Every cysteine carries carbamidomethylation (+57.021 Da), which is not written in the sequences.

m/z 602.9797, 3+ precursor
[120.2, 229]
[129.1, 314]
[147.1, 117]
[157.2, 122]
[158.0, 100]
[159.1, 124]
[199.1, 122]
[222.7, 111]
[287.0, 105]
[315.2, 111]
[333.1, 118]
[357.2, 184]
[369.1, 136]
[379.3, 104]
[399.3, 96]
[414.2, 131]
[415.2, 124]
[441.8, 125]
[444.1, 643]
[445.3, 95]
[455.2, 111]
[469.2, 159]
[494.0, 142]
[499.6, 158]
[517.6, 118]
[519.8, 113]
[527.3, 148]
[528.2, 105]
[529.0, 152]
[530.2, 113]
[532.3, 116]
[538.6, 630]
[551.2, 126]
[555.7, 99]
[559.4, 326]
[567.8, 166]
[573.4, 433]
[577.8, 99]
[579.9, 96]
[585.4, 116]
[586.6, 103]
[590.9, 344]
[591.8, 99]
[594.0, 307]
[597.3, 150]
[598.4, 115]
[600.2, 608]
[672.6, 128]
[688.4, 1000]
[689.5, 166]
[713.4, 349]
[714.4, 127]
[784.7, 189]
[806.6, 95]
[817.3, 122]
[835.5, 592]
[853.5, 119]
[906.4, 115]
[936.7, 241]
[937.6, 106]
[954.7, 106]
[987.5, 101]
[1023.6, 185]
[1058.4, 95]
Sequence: SVKGEVIASTFDEPATR
Match probability: 99%
Mods: none
Molecular formula: C78H127N21O28
Precursor mass error: +0.7 ppm
Intensity explained: 48%
Bond coverage: 10 of 16
Source protein: Transcription termination factor Rho (rho, A0A2N9AUW6)
Position in protein: 291-307
Organism: Methylorubrum extorquens
Marked peaks:
y4 444.1
y5 573.4
y6 688.4
y7 835.5
y8 936.7
y8^2 469.2
y9 1023.6
b3 315.2
b6 600.2
b7 713.4
b8 784.7
b16^2 817.3
y1-H2O 157.2
b10-H2O 954.7
a2 159.1
parent-H2O^3 597.3
immonium F 120.2
y4 13C 445.3
y6 13C 689.5
b7 13C 714.4
y8 13C 937.6

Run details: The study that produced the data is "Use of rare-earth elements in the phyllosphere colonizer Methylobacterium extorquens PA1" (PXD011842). The material is from Methylorubrum extorquens PA1. The study examines how rare-earth elements such as La3+ regulate methanol dehydrogenases and other proteins in the phyllosphere bacterium Methylobacterium extorquens PA1. Proteomes of bacteria recovered from Arabidopsis thaliana leaves (in planta) were compared with those of bacteria grown on plates, and La3+-regulated proteins were identified in defined media. Conditions of this sample: strain: PA1; material: bacterial cells; setting: in planta (Arabidopsis thaliana phyllosphere). Peptides were generated by digestion with trypsin. Instrument and fragmentation method: Orbitrap Fusion, HCD. Fragment m/z values are accurate only to about 0.5.